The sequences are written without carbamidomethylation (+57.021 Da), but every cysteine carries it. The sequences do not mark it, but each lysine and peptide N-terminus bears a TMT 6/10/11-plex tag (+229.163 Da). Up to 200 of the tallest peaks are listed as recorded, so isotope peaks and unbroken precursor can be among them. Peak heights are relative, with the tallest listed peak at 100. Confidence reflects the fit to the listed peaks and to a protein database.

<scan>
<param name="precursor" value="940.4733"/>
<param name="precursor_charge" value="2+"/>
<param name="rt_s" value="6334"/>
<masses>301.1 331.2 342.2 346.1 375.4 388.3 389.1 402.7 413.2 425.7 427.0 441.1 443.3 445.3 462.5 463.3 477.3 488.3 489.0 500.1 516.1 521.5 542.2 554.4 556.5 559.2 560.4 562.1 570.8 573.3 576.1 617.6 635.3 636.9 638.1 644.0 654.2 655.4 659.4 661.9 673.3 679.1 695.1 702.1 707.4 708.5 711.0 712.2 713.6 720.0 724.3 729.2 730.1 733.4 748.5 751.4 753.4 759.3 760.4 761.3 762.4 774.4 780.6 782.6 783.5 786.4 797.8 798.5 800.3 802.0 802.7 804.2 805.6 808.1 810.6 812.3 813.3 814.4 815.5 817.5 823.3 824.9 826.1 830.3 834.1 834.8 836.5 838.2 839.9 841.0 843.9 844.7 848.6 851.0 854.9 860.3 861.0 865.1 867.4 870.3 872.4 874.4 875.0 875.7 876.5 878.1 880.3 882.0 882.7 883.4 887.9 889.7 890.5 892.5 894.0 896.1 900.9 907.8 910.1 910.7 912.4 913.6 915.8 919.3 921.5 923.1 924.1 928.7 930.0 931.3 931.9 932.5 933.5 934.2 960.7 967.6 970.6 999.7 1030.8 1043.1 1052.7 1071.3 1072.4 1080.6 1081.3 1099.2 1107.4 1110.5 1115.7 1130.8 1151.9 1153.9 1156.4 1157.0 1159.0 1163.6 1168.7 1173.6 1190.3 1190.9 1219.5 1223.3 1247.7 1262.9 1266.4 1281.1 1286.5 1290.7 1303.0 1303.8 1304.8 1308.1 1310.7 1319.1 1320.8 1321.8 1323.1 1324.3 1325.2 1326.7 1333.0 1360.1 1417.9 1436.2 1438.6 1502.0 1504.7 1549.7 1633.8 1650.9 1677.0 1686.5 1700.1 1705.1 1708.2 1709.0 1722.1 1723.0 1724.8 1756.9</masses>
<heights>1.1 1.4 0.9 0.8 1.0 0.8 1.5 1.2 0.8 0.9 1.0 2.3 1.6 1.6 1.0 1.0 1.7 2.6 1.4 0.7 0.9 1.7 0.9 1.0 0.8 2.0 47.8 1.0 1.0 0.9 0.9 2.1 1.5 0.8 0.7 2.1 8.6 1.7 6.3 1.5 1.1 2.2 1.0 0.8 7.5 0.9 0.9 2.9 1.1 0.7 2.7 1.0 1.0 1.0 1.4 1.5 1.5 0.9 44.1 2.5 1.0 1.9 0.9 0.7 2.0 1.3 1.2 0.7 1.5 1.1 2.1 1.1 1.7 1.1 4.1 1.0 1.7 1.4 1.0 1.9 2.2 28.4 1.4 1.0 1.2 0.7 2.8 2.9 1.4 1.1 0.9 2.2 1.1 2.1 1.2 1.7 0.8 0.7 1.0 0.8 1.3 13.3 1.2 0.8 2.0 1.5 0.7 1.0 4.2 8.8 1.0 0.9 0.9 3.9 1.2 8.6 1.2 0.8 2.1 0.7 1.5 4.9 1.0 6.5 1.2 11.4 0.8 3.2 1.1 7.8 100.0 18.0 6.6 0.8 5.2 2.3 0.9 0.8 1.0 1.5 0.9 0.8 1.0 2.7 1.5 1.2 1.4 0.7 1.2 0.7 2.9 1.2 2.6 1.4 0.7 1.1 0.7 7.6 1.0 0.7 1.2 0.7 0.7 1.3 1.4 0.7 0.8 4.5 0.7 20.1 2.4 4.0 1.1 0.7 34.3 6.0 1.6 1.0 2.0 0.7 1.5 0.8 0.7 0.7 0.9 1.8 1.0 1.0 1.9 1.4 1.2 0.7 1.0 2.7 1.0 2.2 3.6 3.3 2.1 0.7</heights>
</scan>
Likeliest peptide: TGGDFPYLARPDEVN
How sure: very strong
Formula: C81[13C]4H127N20[15N]O27
Mass error: +0.3 ppm
Matched intensity: 52%
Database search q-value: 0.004
Termini: one end was not made by the enzyme
Order not shown by the fragments: T1-D4, P6-Y7, P11-D12
Fragment ions: 931.9 = prec-H2O++, 560.4 = b4+, 760.4 = b12++, 1320.8 = y11+, 824.9 = b13++, 1303.8 = y11-NH3+, 874.4 = b14++, 654.2 = b10++, 1173.6 = y10+, 707.4 = b5+, 1321.8 = y11+ isotope, 913.6 = y8+, 1290.7 = b10-NH3+, 1151.9 = b9+, 1080.6 = b8+, 1304.8 = y11-NH3+ isotope, 967.6 = b7+, 783.5 = y7-NH3+, 708.5 = b5+ isotope

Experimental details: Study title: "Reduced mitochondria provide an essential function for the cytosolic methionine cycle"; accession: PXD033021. The sample material stems from Paratrimastix pyriformis. Protease for the digest: trypsin. Spectra were acquired by CID fragmentation; the instrument was Orbitrap Fusion. Low-resolution MS/MS; allow 0.5 m/z on fragment masses.